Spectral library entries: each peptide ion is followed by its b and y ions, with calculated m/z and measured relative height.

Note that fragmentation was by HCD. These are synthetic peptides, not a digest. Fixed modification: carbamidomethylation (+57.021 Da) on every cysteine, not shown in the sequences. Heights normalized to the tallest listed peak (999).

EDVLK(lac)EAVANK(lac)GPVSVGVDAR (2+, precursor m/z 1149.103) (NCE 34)
175.119	206	y1
245.077	194	b2
246.156	999	y2
344.145	282	b3
361.183	135	y3
457.229	87	b4
517.273	414	y5
616.341	122	y6
657.345	136	b5
703.373	281	y7
786.388	98	b6
857.425	158	b7
899.495	259	y9
956.516	807	y10
1027.531	25	b9
1141.573	22	b10
1156.632	255	y11
1270.675	450	y12
1341.690	782	b11
1341.712	782	y13
1440.781	289	y14
1511.818	290	y15
1640.860	239	y16
1840.976	54	y17

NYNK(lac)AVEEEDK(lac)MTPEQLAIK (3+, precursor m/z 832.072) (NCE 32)
147.113	593	y1
260.197	159	y2
278.114	207	b2
296.640	9	b4++
331.234	169	y3
392.156	193	b3
399.740	235	y7++
444.318	76	y4
450.263	142	y8++
510.735	28	b8++
572.377	98	y5
575.257	56	b9++
592.273	306	b4
663.310	371	b5
701.419	200	y6
762.378	202	b6
798.348	19	b12++
798.472	999	y7
891.421	120	b7
899.520	657	y8
1020.463	40	b8
1030.560	382	y9
1149.506	17	b9
1230.676	16	y10
1264.533	62	b10
1345.703	10	y11
1464.649	35	b11
1474.746	8	y12
1595.689	6	b12
1603.788	21	y13

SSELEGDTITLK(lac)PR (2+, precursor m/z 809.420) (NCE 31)
175.071	89	b2
175.119	287	y1
272.172	741	y2
304.114	600	b3
417.198	287	b4
472.288	478	y3
546.241	98	b5
585.372	187	y4
601.325	27	y10++
657.867	2	y11++
686.420	660	y5
718.289	10	b7
722.388	4	y12++
799.504	340	y6
819.337	43	b8
900.551	386	y7
932.421	3	b9
1015.578	166	y8
1033.468	3	b10
1072.600	999	y9
1201.642	644	y10
1314.726	96	y11
1443.769	31	y12

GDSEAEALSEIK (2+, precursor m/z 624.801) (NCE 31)
147.113	999	y1
173.056	168	b2
260.088	342	b3
260.197	289	y2
389.239	207	y3
476.271	390	y4
589.356	84	y5
660.247	52	b7
660.393	264	y6
789.435	363	y7
860.472	802	y8
989.515	49	y9
1076.547	204	y10

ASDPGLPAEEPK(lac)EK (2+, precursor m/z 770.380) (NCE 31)
147.113	45	y1
159.076	17	b2
274.103	42	b3
276.155	10	y2
371.156	17	b4
428.178	156	b5
476.271	12	y3
500.253	115	y8++
541.262	352	b6
556.795	19	y9++
573.324	349	y4
633.832	81	y11++
691.346	9	y12++
697.328	5	b13++
702.367	51	y5
709.352	6	b8
831.409	54	y6
902.447	41	y7
967.437	10	b10
999.499	999	y8
1112.583	53	y9
1169.605	31	y10
1266.658	46	y11
1381.685	3	y12
1468.717	1	y13

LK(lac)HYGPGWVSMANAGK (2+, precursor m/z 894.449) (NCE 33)
147.113	109	y1
204.134	336	y2
275.171	293	y3
314.207	223	b2
389.214	231	y4
451.266	999	b3
460.251	261	y5
506.256	26	b8++
555.790	22	b9++
559.277	45	y11++
591.292	142	y6
599.306	27	b10++
614.330	176	b4
669.319	15	y13++
671.351	218	b5
678.324	468	y7
737.848	555	y14++
757.366	13	b13++
777.392	207	y8
825.425	63	b7
837.906	88	y15++
963.472	80	y9
1011.505	156	b8
1020.493	82	y10
1110.573	150	b9
1117.546	462	y11
1174.567	888	y12
1197.605	57	b10
1328.646	63	b11
1337.631	480	y13
1399.683	67	b12
1474.690	264	y14
1513.726	60	b13
1584.763	44	b14
1641.784	19	b15

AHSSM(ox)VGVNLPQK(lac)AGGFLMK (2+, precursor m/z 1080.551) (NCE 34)
147.113	150	y1
209.103	999	b2
278.153	196	y2
296.135	370	b3
383.167	170	b4
391.237	88	y3
530.203	220	b5
538.306	67	y4
595.327	60	y5
629.271	182	b6
652.349	244	y6
686.293	111	b7
723.386	240	y7
785.361	118	b8
899.404	140	b9
923.502	125	y8
1012.488	258	b10
1148.613	841	y10
1261.697	95	y11
1375.740	126	y12
1531.830	138	y14
1630.899	93	y15

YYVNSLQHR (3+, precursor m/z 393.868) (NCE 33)
175.119	817	y1
277.164	22	y4++
312.178	333	y2
320.680	64	y5++
327.134	123	b2
377.701	80	y6++
426.202	40	b3
427.236	29	y7++
440.236	573	y3
508.767	22	y8++
553.320	296	y4
640.353	604	y5
754.395	999	y6
853.464	136	y7

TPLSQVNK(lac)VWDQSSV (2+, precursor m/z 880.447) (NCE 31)
118.086	137	y1
205.118	370	y2
292.150	483	y3
312.192	731	b3
399.224	438	b4
470.759	556	b8++
520.293	532	b9++
527.282	236	b5
535.236	240	y5
613.332	282	b10++
626.351	438	b6
670.846	140	b11++
681.338	181	y11++
721.315	148	y6
734.875	30	b12++
740.394	399	b7
820.384	123	y7
940.510	999	b8
1039.578	917	b9
1361.670	129	y11
1468.743	37	b12
1561.786	60	y13

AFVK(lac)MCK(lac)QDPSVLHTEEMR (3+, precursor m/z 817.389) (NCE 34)
175.119	111	y1
219.113	480	b2
306.159	189	y2
318.181	109	b3
401.679	46	y6++
435.202	72	y3
458.221	31	y7++
507.755	17	y8++
518.297	94	b4
551.271	22	y9++
564.245	78	y4
599.798	286	y10++
649.338	26	b5
657.311	57	y11++
665.292	271	y5
721.341	29	y12++
802.351	414	y6
821.399	72	y13++
915.435	342	y7
943.961	342	b15++
1014.504	94	y8
1101.536	84	y9
1198.589	999	y10
1313.615	218	y11
1441.674	135	y12
1641.790	43	y13

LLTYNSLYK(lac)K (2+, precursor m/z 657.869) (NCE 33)
147.113	316	y1
227.175	594	b2
328.223	155	b3
347.229	589	y2
510.292	418	y3
623.376	137	y4
710.408	238	y5
824.451	611	y6
987.515	409	y7
1088.562	999	y8
1201.646	116	y9